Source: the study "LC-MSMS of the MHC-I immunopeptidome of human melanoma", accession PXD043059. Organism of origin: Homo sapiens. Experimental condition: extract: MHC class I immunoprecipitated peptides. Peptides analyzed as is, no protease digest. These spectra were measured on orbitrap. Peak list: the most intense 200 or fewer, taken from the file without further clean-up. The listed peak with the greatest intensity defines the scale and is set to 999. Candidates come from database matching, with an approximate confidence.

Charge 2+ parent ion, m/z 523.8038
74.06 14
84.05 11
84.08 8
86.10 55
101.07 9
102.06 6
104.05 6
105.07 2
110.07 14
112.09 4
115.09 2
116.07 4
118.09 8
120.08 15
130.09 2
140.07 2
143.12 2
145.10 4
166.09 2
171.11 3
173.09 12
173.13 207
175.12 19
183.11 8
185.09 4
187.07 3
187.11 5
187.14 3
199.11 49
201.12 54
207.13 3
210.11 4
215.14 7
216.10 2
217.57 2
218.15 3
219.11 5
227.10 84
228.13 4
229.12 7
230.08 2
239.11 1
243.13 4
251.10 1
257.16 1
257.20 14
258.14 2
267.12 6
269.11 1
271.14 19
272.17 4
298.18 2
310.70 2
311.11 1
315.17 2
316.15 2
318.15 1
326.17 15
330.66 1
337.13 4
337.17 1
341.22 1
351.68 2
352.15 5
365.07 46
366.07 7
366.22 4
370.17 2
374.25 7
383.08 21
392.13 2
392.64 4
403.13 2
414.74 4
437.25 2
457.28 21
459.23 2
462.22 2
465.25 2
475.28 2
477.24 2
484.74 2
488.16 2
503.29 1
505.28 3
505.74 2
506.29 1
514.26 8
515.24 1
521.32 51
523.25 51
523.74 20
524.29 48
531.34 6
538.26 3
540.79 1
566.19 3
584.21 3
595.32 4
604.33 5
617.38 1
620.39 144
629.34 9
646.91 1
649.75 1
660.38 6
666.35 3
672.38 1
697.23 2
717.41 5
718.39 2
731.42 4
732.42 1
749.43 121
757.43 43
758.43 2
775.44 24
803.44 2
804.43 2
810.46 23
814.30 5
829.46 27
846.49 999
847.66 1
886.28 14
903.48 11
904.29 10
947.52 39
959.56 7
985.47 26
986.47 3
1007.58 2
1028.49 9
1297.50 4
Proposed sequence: SLPEVFRKA - very strong, 99%
Chemical formula: C48H79N13O13
Bond coverage: 7 of 8
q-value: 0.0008
Species: Homo sapiens
Neutral mass: 1045.593 Da
Peak assignments: 84.05 [immonium E-18] | 84.08 [immonium K-17] | 86.10 [immonium L/I] | 102.06 [immonium E] | 112.09 [immonium R-17] | 120.08 [immonium F] | 173.13 [a2] | 183.11 [b2-18] | 199.11 [PE-28 internal] | 201.12 [b2] | 218.15 [y2] | 227.10 [PE internal] | 229.12 [EV internal] | 298.18 [b3] | 310.70 [y5^2+] | 326.17 [PEV internal] | 366.22 [y6-18^2+] | 374.25 [y3] | 414.74 [y7-18^2+] | 521.32 [y4] | 531.34 [VFRK internal] | 620.39 [y5] | 629.34 [PEVFR internal] | 731.42 [y6-18] | 732.42 [y6-18 13C] | 749.43 [y6] | 757.43 [PEVFRK internal] | 829.46 [b7] | 846.49 [y7] | 959.56 [y8]